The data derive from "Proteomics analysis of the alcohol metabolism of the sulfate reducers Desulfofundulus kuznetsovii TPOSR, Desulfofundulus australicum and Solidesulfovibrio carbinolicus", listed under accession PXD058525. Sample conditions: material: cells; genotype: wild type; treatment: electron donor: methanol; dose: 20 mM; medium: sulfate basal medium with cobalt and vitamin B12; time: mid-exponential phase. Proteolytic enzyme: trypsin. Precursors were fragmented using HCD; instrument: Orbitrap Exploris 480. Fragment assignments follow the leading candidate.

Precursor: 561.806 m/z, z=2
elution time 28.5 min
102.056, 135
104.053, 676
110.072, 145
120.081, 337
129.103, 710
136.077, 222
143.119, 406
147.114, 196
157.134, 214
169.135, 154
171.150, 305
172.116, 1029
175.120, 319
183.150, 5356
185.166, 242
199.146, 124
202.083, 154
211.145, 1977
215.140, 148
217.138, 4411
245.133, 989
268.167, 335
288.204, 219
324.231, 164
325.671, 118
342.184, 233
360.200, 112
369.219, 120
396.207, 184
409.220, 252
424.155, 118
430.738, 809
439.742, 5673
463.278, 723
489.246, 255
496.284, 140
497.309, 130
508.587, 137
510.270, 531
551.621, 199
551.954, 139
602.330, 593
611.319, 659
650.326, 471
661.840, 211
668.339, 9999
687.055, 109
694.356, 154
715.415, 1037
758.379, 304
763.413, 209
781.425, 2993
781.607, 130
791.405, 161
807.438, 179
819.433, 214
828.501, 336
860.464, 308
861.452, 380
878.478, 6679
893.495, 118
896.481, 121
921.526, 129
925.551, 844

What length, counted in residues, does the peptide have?
The peptide has 10 residues.

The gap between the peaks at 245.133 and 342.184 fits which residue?
A difference of 97.051 is observed; it matches proline (P), residue mass 97.053.

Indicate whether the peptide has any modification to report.
No, nothing to report.

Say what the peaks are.
ion	m/z
imm. M	104.053
imm. F	120.081
y1+	175.120
internal-LP-CO	183.150
internal-LP	211.145
a2+	217.138
b2+	245.133
internal-PIG	268.167
internal-LPI	324.231
y6-H2O++	325.671
b3+	342.184
y3+	409.220
y8-H2O++	430.738
y8++	439.742
y9++	496.284
y4+	510.270
y5+	611.319
y6-H2O+	650.326
y6+	668.339
y7-H2O+	763.413
y7+	781.425
y8-H2O+	860.464
b8+	861.452
y8+	878.478

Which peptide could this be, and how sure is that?
1) MLPIGTTFSR (99%)
Probably co-isolated: VVPLLIEQGR (2+), giving b2+ 199.146, y3+ 360.200, y4+ 489.246, y5+ 602.330, y6+ 715.415, y7+ 828.501, y8+ 925.551